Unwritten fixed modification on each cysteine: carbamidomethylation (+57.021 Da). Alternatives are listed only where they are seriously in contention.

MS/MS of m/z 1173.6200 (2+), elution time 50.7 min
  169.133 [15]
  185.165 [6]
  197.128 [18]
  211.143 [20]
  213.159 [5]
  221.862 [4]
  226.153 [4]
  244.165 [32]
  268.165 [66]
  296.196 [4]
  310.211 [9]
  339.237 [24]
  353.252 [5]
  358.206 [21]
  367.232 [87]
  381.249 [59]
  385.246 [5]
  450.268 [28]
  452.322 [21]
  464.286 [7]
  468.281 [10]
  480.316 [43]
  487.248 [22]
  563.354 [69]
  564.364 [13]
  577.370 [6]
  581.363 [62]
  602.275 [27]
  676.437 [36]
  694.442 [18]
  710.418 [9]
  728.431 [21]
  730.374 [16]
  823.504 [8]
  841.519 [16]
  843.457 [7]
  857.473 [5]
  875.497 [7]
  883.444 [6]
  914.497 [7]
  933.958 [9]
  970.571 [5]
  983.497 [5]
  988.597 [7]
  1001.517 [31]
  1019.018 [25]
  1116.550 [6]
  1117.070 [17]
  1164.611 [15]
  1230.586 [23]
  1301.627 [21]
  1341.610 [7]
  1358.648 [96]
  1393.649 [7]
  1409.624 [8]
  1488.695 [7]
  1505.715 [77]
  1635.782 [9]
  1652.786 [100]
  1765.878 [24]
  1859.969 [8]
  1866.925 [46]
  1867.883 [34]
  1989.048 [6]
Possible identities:
#1 IPVAVTIFFGANDSALKDENPK: 0.99
Modifications: none | Calculated monoisotopic mass: 2345.2267 Da | Source protein: Isoamyl acetate-hydrolyzing esterase 1 homolog (IAH1, Q2TAA2) | Protein positions: 78-99 | Observed mass: 2345.225 Da | Residues the ladder does not order: P21-K22
Identified fragments: 244.165 [y2] | 358.206 [y3] | 487.248 [y4] | 602.275 [y5] | 730.374 [y6] | 843.457 [y7] | 914.497 [y8] | 1001.517 [y9] | 1116.550 [y10] | 1230.586 [y11] | 1301.627 [y12] | 1358.648 [y13] | 1505.715 [y14] | 1652.786 [y15] | 1765.878 [y16] | 883.444 [y16^2] | 1866.925 [y17] | 933.958 [y17^2] | 983.497 [y18^2] | 1019.018 [y19^2] | 1117.070 [y21^2] | 211.143 [b2] | 310.211 [b3] | 381.249 [b4] | 480.316 [b5] | 581.363 [b6] | 694.442 [b7] | 841.519 [b8] | 988.597 [b9] | 1859.969 [b18] | 1989.048 [b19] | 226.153 [y2-H2O] | 1341.610 [y13-NH3] | 1488.695 [y14-NH3] | 1635.782 [y15-NH3] | 563.354 [b6-H2O] | 676.437 [b7-H2O] | 823.504 [b8-H2O] | 970.571 [b9-H2O] | 353.252 [a4] | 452.322 [a5] | 1164.611 [prec-H2O^2] | 169.133 [int PV-CO] | 197.128 [int PV] | 268.165 [int PVA] | 367.232 [int PVAV] | 385.246 [int AVTI] | 468.281 [int PVAVT]

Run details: The sample was taken from Homo sapiens. Fragmentation was done with HCD.